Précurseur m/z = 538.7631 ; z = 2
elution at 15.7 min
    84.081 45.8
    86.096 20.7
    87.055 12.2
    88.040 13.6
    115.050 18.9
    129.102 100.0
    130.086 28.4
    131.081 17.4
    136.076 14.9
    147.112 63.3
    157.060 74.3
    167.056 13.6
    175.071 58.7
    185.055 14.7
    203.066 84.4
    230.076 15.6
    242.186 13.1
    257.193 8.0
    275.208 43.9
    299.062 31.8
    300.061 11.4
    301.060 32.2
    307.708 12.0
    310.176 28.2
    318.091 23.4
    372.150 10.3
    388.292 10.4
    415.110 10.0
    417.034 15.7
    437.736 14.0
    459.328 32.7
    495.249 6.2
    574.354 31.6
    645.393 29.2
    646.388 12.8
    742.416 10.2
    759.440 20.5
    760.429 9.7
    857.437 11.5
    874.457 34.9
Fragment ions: {"y1 +K": 147.112, "y2 +K": 275.208, "y3 +L": 388.292, "y4 +A": 459.328, "y5 +D": 574.354, "y6 +A": 645.393, "y7 +N": 759.440, "y8 +D": 874.457, "y8++": 437.736, "y9++ +D": 495.249, "b2 +SD": 203.066, "b3 +D": 318.091, "y1-H2O": 129.102, "y1-NH3": 130.086, "y7-NH3": 742.416, "y8-NH3": 857.437, "b2-H2O": 185.055, "b4-NH3": 415.110, "a2": 175.071, "internal DN": 230.076, "internal LK": 242.186, "internal NADA": 372.150, "immonium K-NH3": 84.081, "immonium L/I": 86.096, "immonium N": 87.055, "immonium D": 88.040}
Possible peptides:
- SDDNADALKK (confident)
Modifications: none; Monoisotopic mass: 1075.5146 Da; Error: -2.7 ppm; Share of listed intensity explained: 72%; Bond coverage: 9 of 9; Species: Saccharomyces cerevisiae

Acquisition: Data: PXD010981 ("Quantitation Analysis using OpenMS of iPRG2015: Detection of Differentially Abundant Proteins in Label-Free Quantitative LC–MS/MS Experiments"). The sample material stems from Saccharomyces cerevisiae. Sample details: strain: S288c (ATCC 204508); material: tryptic digest of whole cells with spiked-in protein digests; spike-in mixture: sample 1. Enzyme: trypsin. Fragmentation: HCD; instrument: Q Exactive.